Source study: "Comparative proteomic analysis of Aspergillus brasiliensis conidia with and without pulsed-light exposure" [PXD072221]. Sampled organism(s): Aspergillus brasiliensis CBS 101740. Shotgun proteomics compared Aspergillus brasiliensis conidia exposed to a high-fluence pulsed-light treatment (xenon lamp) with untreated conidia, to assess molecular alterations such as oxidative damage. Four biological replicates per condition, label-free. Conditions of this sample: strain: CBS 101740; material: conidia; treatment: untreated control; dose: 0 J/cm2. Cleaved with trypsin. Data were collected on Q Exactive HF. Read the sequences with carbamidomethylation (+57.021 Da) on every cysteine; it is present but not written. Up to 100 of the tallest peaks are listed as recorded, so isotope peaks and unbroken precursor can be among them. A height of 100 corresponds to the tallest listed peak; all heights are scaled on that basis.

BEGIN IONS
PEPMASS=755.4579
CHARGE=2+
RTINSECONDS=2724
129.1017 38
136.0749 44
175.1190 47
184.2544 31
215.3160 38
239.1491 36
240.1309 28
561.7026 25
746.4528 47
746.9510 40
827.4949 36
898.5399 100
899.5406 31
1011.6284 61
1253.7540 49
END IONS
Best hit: QKELLAQGIILQR (0.90)
Mods: none
Elemental formula: C67H120N20O19
Calculated monoisotopic mass: 1508.9039 Da
Precursor mass error: -1.7 ppm
Cleavages seen: 5 of 12
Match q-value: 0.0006
Source protein: Eukaryotic translation initiation factor 3 subunit C (NIP1, A0A1L9UYV2)
Location: 571-583
Precursor neutral mass: 1508.901 Da
Stretches of unproven order: Q1-K2, E3-L4, Q7-Q12
Ions assigned: 175.1190 = y1, 827.4949 = y7, 898.5399 = y8, 1011.6284 = y9, 1253.7540 = y11, 239.1491 = b2-H2O, 240.1309 = b2-NH3, 746.4528 = precursor-H2O^2, 746.9510 = precursor-H2O^2 iso1, 899.5406 = y8 iso1